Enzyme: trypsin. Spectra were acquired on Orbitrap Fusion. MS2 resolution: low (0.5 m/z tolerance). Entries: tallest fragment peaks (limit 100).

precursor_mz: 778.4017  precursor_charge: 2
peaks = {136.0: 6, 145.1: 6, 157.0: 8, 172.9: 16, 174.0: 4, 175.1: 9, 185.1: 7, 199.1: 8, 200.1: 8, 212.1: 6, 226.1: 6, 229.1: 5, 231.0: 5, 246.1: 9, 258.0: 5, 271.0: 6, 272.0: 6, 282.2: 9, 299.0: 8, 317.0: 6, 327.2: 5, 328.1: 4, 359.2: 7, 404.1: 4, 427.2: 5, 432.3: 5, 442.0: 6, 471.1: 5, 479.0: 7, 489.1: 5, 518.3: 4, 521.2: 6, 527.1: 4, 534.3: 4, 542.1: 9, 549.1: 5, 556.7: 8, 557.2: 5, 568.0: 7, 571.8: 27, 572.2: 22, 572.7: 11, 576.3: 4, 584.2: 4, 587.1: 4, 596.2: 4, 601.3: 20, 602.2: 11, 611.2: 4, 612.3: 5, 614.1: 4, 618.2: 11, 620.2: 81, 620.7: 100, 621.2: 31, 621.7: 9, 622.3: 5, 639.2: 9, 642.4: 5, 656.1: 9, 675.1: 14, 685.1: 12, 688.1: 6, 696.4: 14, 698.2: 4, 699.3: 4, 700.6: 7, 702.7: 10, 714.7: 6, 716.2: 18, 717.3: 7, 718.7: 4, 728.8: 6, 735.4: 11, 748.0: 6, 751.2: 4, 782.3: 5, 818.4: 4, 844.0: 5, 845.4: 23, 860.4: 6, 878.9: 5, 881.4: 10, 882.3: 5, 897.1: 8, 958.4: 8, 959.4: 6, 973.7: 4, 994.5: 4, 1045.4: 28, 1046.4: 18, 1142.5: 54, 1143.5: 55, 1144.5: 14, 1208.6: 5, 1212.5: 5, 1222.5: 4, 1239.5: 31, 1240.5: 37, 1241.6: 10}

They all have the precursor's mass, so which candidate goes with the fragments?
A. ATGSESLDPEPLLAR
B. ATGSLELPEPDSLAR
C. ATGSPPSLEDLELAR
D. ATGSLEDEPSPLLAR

C, that is, ATGSPPSLEDLELAR.

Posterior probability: 0.99
Assigned peaks: 145.1: a2, 157.0: y1-18, 172.9: b2, 175.1: y1, 212.1: b3-18, 229.1: y2-17, 246.1: y2, 299.0: b4-18, 317.0: b4, 359.2: y3, 571.8: y10(2+), 601.3: y5, 620.7: y11(2+), 698.2: y6-18, 699.3: y6-17, 716.2: y6, 717.3: y6 isotope, 845.4: y7, 958.4: y8, 959.4: y8 isotope, 1045.4: y9, 1046.4: y9 isotope, 1142.5: y10, 1222.5: y11-17, 1239.5: y11